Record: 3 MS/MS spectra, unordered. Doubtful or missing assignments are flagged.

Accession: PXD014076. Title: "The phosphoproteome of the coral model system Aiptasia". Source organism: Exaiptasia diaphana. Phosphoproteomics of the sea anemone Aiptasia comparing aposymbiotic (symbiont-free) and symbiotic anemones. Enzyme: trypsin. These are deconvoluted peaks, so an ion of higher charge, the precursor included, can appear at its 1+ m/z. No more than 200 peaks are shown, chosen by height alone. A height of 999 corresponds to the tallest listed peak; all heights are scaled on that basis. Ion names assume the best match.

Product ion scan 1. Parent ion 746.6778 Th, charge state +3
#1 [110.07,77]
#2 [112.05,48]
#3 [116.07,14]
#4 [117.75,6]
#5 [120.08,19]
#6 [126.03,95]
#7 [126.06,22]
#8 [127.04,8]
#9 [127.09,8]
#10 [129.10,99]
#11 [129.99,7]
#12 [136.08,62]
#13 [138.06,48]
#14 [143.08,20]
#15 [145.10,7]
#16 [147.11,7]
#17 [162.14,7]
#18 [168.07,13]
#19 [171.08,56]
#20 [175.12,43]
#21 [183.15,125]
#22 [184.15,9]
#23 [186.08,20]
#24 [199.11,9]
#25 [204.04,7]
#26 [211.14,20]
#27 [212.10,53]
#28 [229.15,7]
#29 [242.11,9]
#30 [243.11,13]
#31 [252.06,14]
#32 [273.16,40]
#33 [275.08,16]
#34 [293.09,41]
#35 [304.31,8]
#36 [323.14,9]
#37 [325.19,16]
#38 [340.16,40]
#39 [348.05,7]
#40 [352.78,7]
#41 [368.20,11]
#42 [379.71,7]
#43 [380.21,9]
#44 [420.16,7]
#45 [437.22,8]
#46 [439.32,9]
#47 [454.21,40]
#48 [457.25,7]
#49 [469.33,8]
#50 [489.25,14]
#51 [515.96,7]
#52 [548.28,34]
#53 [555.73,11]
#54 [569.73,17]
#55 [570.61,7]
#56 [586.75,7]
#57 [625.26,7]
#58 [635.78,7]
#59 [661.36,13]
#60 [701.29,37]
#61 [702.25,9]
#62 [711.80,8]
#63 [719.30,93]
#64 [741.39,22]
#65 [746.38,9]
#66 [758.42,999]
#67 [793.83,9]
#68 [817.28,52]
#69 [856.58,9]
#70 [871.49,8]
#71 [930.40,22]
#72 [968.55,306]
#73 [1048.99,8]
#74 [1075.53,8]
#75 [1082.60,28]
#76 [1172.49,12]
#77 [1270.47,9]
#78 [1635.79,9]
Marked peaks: 120.08 is immonium F; 175.12 is y1; 183.15 is int(PI-CO); 184.15 is int(PI-CO) M+1; 211.14 is int(PI); 212.10 is int(PN); 243.11 is int(NQ); 273.16 is b3; 325.19 is int(NPI); 340.16 is int(PNQ); 379.71 is y7 2+; 454.21 is int(PNQN); 489.25 is b5-H3PO4; 548.28 is y5; 586.75 is b11-H3PO4 2+; 661.36 is y6; 702.25 is b6; 719.30 is b7-H3PO4; 741.39 is y7-NH3; 758.42 is y7; 817.28 is b7; 930.40 is b9-H3PO4; 968.55 is y9; 1082.60 is y10; 1172.49 is b11-H3PO4; 1270.47 is b11
Proposed peptides:
1. SGKS[Phospho]FDDPNQNPIPLNTASR, 85%
2. S[Phospho]GKSFDDPNQNPIPLNTASR, 10%
The fragments leave the site open.
Bonds covered: 9 of 19
Order not fixed by the main ion series: S1-K3, S4-D6, P8-Q10, P12-I13, N16-S19

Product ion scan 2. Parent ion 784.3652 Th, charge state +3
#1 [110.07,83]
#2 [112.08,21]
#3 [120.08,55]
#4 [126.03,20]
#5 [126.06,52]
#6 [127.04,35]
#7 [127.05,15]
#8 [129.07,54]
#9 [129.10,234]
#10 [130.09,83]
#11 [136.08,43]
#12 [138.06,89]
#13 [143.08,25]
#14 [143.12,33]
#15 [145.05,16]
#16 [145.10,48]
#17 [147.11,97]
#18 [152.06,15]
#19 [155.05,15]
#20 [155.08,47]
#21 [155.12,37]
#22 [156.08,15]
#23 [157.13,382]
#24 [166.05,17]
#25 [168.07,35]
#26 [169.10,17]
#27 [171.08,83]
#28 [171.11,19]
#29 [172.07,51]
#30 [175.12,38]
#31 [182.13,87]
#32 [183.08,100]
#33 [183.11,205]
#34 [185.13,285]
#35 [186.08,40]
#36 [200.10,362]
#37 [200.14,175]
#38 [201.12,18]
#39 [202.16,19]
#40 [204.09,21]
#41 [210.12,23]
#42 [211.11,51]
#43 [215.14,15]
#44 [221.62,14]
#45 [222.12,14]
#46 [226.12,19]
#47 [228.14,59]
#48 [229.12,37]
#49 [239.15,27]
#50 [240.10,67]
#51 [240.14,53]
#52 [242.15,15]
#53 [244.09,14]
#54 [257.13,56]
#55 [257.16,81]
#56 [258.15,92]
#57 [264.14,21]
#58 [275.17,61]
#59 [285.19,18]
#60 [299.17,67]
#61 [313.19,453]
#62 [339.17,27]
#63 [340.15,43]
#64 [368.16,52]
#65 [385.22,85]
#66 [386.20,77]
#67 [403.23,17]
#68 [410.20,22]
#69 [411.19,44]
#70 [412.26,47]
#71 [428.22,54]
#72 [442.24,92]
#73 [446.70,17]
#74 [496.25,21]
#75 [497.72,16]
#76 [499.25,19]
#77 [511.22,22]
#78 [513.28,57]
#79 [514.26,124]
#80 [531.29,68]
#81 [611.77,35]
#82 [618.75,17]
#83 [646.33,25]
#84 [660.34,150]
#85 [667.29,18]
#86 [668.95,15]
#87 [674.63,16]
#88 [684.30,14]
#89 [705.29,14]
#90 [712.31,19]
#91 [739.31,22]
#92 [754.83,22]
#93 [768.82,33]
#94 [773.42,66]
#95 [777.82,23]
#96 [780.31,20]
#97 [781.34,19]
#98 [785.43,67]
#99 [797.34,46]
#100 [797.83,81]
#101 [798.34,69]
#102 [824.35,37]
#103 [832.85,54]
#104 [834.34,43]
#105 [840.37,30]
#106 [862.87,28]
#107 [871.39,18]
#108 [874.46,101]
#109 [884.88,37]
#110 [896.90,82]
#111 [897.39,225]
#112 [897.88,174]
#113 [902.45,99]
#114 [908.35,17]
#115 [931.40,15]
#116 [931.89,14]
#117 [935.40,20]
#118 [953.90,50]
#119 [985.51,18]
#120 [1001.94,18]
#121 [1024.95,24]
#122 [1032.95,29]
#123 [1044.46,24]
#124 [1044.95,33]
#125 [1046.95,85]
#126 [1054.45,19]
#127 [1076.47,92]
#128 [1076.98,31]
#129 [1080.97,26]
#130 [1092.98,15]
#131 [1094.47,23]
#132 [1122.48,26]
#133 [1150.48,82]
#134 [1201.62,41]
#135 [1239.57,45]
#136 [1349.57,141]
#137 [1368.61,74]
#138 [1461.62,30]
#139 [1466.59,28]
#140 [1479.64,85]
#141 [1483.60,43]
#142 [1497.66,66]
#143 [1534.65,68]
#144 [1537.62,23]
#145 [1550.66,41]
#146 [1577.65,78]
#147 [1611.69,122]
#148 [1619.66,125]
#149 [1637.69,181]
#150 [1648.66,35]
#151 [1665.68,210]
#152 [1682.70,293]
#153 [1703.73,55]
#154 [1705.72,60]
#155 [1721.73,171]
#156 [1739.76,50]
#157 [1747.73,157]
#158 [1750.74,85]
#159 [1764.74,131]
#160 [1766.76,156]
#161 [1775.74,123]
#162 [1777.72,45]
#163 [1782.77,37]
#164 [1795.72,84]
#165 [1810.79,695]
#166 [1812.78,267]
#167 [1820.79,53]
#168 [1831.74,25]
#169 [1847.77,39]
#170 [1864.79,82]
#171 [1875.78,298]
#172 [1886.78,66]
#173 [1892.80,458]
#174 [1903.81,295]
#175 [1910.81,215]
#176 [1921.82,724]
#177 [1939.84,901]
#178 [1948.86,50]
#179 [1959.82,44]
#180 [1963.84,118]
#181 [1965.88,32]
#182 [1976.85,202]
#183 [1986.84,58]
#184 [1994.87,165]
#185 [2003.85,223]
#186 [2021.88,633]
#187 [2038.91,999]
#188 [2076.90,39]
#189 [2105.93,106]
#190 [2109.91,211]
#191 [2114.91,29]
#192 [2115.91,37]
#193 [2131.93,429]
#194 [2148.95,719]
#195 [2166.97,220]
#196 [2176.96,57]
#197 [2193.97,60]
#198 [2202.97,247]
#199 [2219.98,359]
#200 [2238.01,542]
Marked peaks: 129.10 is y1-H2O; 130.09 is y1-NH3; 147.11 is y1; 157.13 is a2; 185.13 is b2; 200.10 is int(AQ); 200.14 is int(QV-CO); 201.12 is int(VE-CO); 211.11 is int(VE-H2O); 215.14 is int(TI); 228.14 is int(QV); 229.12 is int(VE); 244.09 is int(NE); 257.13 is int(QQ); 257.16 is y2-H2O; 258.15 is y2-NH3; 275.17 is y2; 285.19 is a3; 299.17 is int(AQV); 313.19 is b3; 385.22 is y3-H2O; 386.20 is y3-NH3; 403.23 is y3; 412.26 is b4; 428.22 is int(AQVE); 499.25 is int(IEQQ); 513.28 is y4-H2O; 514.26 is y4-NH3; 531.29 is y4; 660.34 is y5; 773.42 is y6; 797.34 is y13-H2O 2+; 797.83 is y13-NH3 2+; 874.46 is y7; 896.90 is y15-H2O 2+; 897.39 is y15-NH3 2+; 985.51 is y8-NH3; 1122.48 is a10; 1150.48 is b10; 1201.62 is y10; 1349.57 is b12; 1368.61 is y11; 1479.64 is y12-H2O; 1497.66 is y12; 1611.69 is y13; 1721.73 is y14-H2O; 1739.76 is y14; 1810.79 is y15; 1820.79 is b16; 1921.82 is y16-H2O; 1939.84 is y16; 1948.86 is b17; 2021.88 is y17-NH3; 2038.91 is y17; 2076.90 is b18; 2148.95 is y18-H2O; 2166.97 is y18; 2219.98 is y19-H2O; 2238.01 is y19
Proposed peptides:
1. IAQVEAQNEEAQQTIEQQQK and a calcium ion in place of two protons (+37.947 Da), position not fixed by the fragments, 90%

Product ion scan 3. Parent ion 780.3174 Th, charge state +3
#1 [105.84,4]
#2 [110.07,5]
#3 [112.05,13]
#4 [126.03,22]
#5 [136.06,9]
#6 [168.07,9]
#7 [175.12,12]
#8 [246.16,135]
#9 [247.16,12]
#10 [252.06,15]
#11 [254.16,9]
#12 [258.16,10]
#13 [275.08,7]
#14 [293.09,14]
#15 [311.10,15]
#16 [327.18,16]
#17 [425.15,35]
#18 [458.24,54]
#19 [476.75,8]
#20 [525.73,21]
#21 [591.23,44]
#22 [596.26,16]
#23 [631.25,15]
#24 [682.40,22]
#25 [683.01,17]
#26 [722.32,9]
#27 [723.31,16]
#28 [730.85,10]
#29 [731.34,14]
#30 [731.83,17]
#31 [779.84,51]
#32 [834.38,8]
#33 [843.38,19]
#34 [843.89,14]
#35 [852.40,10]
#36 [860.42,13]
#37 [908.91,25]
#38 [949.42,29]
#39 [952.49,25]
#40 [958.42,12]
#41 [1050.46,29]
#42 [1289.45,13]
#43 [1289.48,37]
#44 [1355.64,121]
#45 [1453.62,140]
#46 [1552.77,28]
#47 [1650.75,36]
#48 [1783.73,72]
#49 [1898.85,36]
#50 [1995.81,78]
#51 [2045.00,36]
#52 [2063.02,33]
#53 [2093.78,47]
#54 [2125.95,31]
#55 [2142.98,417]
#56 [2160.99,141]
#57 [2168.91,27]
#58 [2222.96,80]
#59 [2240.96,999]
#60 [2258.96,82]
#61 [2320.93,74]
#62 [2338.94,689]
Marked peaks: 110.07 is immonium H; 175.12 is y1; 246.16 is y2; 247.16 is y2 M+1; 258.16 is b2; 327.18 is b3-H3PO4; 425.15 is b3; 458.24 is y4; 476.75 is y9-H3PO4 2+; 525.73 is y9 2+; 591.23 is b5-H3PO4; 596.26 is b11-H3PO4 2+; 908.91 is y17-H3PO4 2+; 952.49 is y9-H3PO4; 1050.46 is y9; 1289.48 is b11; 1552.77 is y15-H3PO4; 1650.75 is y15; 1783.73 is b16-H3PO4; 1995.81 is b18-H3PO4; 2093.78 is b18; 2338.94 is precursor
Proposed peptides:
1. TRS[Phospho]PS[Phospho]PTHGAHPQSIS[Phospho]PDAR, 50%
2. TRS[Phospho]PS[Phospho]PTHGAHPQS[Phospho]ISPDAR, 15%
3. T[Phospho]RSPS[Phospho]PTHGAHPQSIS[Phospho]PDAR, 15%
4. something else, 20%
The fragments leave the site open.